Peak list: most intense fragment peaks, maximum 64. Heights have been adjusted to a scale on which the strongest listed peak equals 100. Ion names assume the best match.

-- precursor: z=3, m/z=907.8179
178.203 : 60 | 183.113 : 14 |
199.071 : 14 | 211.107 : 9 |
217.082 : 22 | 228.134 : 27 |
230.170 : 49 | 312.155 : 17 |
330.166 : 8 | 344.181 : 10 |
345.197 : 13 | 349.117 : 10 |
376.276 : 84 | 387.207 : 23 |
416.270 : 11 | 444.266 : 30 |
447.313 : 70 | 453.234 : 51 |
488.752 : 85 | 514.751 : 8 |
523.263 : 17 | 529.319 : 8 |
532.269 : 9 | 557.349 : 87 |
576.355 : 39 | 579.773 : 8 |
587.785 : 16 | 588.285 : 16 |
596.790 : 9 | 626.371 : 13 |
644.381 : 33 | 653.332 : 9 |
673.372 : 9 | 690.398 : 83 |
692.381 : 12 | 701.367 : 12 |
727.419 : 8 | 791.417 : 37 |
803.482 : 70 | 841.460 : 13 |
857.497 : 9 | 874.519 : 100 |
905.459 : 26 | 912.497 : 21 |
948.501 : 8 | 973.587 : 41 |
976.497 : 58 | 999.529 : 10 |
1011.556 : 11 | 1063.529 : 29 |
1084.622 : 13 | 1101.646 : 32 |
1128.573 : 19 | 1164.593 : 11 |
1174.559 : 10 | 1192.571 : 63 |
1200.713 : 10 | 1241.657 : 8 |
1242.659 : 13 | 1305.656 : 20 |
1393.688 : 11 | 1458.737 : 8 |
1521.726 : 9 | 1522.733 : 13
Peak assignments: y1 (376.276) | y2 (447.313) | y3 (576.355) | y4 (690.398) | y5 (803.482) | y6 (874.519) | y7 (973.587) | y8 (1101.646) | y9 (1200.713) | b1 (345.197) | b2 (444.266) | b3 (557.349) | b4 (644.381) | b5 (791.417) | b6 (905.459) | b7 (976.497) | b8 (1063.529) | b9 (1192.571) | b10 (1305.656) | b12 (1521.726) | y4-17 (673.372) | y6-17 (857.497) | y8-17 (1084.622) | b4-18 (626.371) | b5-64 (727.419) | b6-64 (841.460) | b7-64 (912.497) | b8-64 (999.529) | b9-64 (1128.573) | b9-18 (1174.559) | b10-64 (1241.657) | a2 (416.270) | a7 (948.501) | int SE-18 (199.071) | int SE (217.082) | int VQ (228.134) | int SEL-18 (312.155) | int SEL (330.166) | int SM(+15.99)N (349.117) | whole tag (230.170) | b12+i (1522.733)
Proposed sequence: (+229.16)-DVISM(+15.99)NASELSEVQVALNEAK(+229.16), 0.99
PTMs: a TMT 6/10/11-plex tag on the N-terminus, oxidation on M5 and a TMT 6/10/11-plex tag on K21; Elemental formula: C110[13C]8H199N27[15N]2O41S; Precursor mass error: +0.4 ppm; Backbone bonds with an ion: 19 of 20; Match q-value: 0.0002; Protein's organism: Mus musculus; Residues whose order the peaks leave open: S11-E12
Probable second peptide in the scan: (+229.16)-EGLYITEEIYK(+229.16), charge 2, m/z 908.51; its peaks: b3 (529.319) | b4 (692.381) | y6 (1011.556) | b8 (1164.593)

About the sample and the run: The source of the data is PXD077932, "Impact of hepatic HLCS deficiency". Sample organism: Mus musculus. Recorded for this sample: run type: fraction series; material: liver; genotype: Hlcs floxed; time: 24 h fasted; tmt mix: eGFP-injected control and iCre-injected Hlcs liver knockout; fraction: 13. Digestion of the proteins employed trypsin. Note that the data were acquired on Orbitrap Fusion Lumos with HCD fragmentation.